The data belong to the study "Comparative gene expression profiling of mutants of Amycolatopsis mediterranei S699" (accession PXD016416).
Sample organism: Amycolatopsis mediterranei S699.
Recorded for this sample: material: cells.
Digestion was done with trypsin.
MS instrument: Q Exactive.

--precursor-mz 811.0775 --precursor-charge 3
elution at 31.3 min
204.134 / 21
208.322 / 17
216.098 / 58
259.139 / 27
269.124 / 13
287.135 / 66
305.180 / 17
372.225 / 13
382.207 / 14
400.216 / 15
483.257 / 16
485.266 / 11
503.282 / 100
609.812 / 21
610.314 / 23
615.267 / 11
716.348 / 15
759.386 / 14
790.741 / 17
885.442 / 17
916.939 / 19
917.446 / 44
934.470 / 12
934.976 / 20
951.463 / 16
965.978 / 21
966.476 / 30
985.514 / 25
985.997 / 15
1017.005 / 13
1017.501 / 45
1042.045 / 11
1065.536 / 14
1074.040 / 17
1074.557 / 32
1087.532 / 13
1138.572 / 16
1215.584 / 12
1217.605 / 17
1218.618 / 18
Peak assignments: 204.134 [y2], 216.098 [b3], 259.139 [a4], 269.124 [b4-H2O], 287.135 [b4], 305.180 [y3], 372.225 [a5], 382.207 [b5-H2O], 400.216 [b5], 483.257 [b6-H2O], 485.266 [y5-H2O], 503.282 [y5], 965.978 [y19^2], 966.476 [y19^2 isotope], 1217.605 [y12], 1218.618 [y12 isotope]
Proposed sequence: SAGALTVGAKDDQPGLGM[Oxidation]KDPTTGK, probability 0.80; SAGALTVGAKDDQP[Oxidation]GLGMKDPTTGK, probability 0.10
The doubt is over which residue is modified.